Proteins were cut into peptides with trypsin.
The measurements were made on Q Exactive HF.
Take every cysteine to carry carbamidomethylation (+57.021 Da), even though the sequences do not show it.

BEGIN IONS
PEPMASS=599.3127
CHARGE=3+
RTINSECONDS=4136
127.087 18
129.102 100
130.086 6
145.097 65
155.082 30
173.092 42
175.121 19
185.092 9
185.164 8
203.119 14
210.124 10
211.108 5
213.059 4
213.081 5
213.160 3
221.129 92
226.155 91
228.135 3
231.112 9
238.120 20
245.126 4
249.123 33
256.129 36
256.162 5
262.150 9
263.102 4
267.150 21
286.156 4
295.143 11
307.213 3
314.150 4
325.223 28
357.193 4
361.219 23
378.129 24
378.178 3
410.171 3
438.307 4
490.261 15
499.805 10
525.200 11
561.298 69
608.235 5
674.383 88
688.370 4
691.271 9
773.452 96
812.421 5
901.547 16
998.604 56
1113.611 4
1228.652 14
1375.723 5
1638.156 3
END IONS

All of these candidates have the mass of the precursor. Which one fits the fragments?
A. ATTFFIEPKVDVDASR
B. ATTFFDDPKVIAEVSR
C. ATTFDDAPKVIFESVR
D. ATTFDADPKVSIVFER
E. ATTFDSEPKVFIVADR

Candidate B.

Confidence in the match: secure
Assigned peaks: 145.097 = a2; 155.082 = b2-H2O; 173.092 = b2; 175.121 = y1; 185.164 = VI-CO internal; 213.160 = VI internal; 221.129 = TF-CO internal; 226.155 = PK internal; 231.112 = TF-H2O internal; 245.126 = y2-NH3; 249.123 = TF internal; 256.129 = b3-H2O; 262.150 = y2; 263.102 = FD internal; 267.150 = FF-CO internal; 295.143 = FF internal; 325.223 = PKV internal; 361.219 = y3; 378.129 = FDD internal; 410.171 = FFD internal; 438.307 = PKVI internal; 490.261 = y4; 499.805 = y9 2+; 525.200 = FFDD internal; 561.298 = y5; 674.383 = y6; 688.370 = y12 2+; 773.452 = y7; 812.421 = y14 2+; 901.547 = y8; 998.604 = y9; 1228.652 = y11; 1375.723 = y12